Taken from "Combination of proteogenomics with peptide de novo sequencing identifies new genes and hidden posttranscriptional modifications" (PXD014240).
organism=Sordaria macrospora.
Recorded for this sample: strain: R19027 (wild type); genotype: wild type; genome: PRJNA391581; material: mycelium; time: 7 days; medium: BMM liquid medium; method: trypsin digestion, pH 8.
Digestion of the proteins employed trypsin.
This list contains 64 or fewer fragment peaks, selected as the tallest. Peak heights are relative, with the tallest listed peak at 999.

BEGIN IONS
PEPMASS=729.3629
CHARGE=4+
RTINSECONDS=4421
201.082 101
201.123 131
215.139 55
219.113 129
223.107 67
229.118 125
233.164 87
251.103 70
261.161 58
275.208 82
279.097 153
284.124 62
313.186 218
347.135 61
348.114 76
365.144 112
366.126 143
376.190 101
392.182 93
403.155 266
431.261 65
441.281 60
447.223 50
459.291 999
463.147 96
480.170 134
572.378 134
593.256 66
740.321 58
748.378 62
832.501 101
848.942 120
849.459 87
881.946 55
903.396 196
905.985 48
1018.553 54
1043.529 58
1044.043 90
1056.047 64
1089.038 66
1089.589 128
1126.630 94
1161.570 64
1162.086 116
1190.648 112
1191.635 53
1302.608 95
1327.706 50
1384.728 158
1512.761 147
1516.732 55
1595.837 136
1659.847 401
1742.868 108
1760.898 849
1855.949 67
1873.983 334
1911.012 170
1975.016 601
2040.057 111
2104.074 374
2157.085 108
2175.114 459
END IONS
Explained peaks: y2 +KK 275.208 | y4 +PS 459.291 | y5 +L 572.378 | y7 +M[+15.9949]L 832.501 | y9 +AD 1018.553 | y10 +A 1089.589 | y11 +T 1190.648 | y12 +H 1327.706 | y13 +G 1384.728 | y14 +Q 1512.761 | y15 +F 1659.847 | y16 +T 1760.898 | y17 +L 1873.983 | y18 +T 1975.016 | y19 +E 2104.074 | y20 +A 2175.114 | b3 +NSY 365.144 | b4 +D 480.170 | b5 +L 593.256 | b6 +F 740.321 | y4-H2O 441.281 | y14-NH3²⁺ 748.378 | y16-H2O 1742.868 | y17-H2O 1855.949 | y19-H2O²⁺ 1043.529 | y19-NH3²⁺ 1044.043 | y20-H2O 2157.085 | b3-H2O 347.135 | b3-NH3 348.114 | b4-NH3 463.147 | int(DL-CO) 201.123 | int(TL) 215.139 | int(FA) 219.113 | int(SY-CO) 223.107 | int(DL) 229.118 | int(LF-CO) 233.164 | int(SY) 251.103 | int(LF) 261.161 | int(YD) 279.097 | int(PSK) 313.186 | int(SYD) 366.126 | int(YDL) 392.182 | int(DLFA) 447.223
Likeliest peptide: NSYDLFAETLTFQGHTAADM[+15.9949]LLPSKK, 0.99
Modifications: oxidation on M20
Explained intensity: 78%
Bonds covered: 19 of 25
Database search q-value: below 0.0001
Protein: Mannose-6-phosphate isomerase (SMACR_09165, A0A8S8ZWY9)
Organism: Sordaria macrospora
Residues whose order the peaks leave open: N1-Y3, A18-D19, M20-L21, P23-S24